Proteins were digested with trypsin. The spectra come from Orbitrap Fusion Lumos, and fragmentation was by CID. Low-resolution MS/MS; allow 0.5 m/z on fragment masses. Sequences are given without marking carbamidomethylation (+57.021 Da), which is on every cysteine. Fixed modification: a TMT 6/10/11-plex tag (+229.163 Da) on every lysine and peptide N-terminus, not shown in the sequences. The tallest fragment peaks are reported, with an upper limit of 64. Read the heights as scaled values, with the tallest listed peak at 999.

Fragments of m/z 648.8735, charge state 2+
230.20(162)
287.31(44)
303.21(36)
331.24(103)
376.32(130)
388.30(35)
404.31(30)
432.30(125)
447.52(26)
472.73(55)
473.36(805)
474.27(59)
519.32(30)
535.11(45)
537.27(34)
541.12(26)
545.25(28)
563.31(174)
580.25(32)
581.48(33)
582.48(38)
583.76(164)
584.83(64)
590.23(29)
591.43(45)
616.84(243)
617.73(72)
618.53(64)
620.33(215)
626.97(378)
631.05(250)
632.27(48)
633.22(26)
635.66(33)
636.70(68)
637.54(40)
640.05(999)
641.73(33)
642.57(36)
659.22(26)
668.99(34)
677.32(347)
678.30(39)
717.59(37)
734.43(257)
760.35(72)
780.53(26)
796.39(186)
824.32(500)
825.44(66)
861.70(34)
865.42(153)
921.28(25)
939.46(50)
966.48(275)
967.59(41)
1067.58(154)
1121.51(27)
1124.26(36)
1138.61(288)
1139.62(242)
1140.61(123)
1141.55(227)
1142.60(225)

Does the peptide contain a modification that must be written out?
No, none.

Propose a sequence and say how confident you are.
1) TTMNFPK - 0.99

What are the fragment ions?
303.21 is a(1)+, 331.24 is b(1)+, 376.32 is y(1)+, 404.31 is a(2)+, 432.30 is b(2)+, 473.36 is y(2)+, 474.27 is y(2)+ isotope, 545.25 is b(3)-H2O+, 563.31 is b(3)+, 620.33 is y(3)+, 640.05 is p-H2O++, 677.32 is b(4)+, 678.30 is b(4)+ isotope, 734.43 is y(4)+, 796.39 is a(5)+, 824.32 is b(5)+, 825.44 is b(5)+ isotope, 865.42 is y(5)+, 966.48 is y(6)+, 967.59 is y(6)+ isotope

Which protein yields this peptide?
Regulator of microtubule dynamics protein 2 (Rmdn2, Q8BSE0), residues 35 to 41.

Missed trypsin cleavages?
Missed sites: 0.

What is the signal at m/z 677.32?
Ion b(4)+ is the peak at m/z 677.32: the first 4 residues (TTMN), charge 1+.

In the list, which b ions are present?
b1, b2, b3, b4 and b5.